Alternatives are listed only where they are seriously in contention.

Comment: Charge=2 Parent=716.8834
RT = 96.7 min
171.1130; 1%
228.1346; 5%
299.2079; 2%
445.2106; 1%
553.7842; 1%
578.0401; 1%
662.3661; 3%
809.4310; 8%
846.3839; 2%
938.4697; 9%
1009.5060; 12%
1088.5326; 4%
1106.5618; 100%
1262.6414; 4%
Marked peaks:
662.37 y_5
809.43 y_6 +F
938.47 y_7 +E
1009.51 y_8 +A
1106.56 y_9 +P
553.78 y_9++
1262.64 y_11 +GV
171.11 b_2 +VA
228.13 b_3 +G
445.21 int(PAEF)
Possible identities:
1. VAGVPAEFSIWTR, 0.99
Elemental formula: C67H101N17O18 | Theoretical neutral mass: 1431.7510 Da | Precursor mass error: +0.8 ppm | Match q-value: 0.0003 | From protein: Filamin-C (Flnc, Q8VHX6) | Location: 2329-2341 | Organism: Mus musculus | Precursor neutral mass: 1431.752 Da | Specificity: one end was not made by the enzyme

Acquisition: Sample source (organism): Mus musculus. Dentaries cleaned, crushed, HCl-demineralised; pellet resuspended in ammonium bicarbonate/DTT/urea, trypsin digested; nano-LC C18 120 min gradient on Q Exactive, DDA top-10, label-free spectral counting. The protease used was trypsin. The data come from Q Exactive.